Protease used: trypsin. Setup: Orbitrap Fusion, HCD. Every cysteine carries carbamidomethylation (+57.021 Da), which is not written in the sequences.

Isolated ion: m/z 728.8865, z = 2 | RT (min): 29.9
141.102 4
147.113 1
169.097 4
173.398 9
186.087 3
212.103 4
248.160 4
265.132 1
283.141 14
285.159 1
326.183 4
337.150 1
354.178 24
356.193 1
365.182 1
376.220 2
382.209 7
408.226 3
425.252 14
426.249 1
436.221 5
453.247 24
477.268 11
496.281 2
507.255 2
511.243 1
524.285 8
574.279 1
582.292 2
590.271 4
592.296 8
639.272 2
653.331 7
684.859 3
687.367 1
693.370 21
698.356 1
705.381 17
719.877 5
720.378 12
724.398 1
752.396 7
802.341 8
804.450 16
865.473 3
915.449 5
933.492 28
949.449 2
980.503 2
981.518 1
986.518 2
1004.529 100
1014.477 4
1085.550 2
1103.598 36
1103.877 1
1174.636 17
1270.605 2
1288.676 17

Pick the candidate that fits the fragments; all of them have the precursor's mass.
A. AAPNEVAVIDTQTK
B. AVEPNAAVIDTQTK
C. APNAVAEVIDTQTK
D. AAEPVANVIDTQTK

(C)
Matched fragment ions of the b and y series: 15 for A, 14 for B, 22 for C and 12 for D.

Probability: 99%
Ions assigned:
141.102: a2
147.113: y1
169.097: b2
186.087: int(NA)
212.103: int(PN)
248.160: y2
265.132: b3-H2O
283.141: b3
285.159: int(NAV)
326.183: a4
337.150: b4-NH3
354.178: b4
356.193: int(NAVA)
376.220: y3
382.209: int(PNAV)
425.252: a5
436.221: b5-NH3
453.247: b5
477.268: y4
507.255: b6-NH3
524.285: b6
574.279: y5-H2O
582.292: int(PNAVAE)
592.296: y5
653.331: b7
684.859: y13-NH3^2
687.367: y6-H2O
693.370: y13^2
705.381: y6
719.877: precursor-H2O^2
720.378: precursor-NH3^2
724.398: a8
752.396: b8
804.450: y7
865.473: b9
933.492: y8
980.503: b10
986.518: y9-H2O
1004.529: y9
1103.598: y10
1174.636: y11
1288.676: y12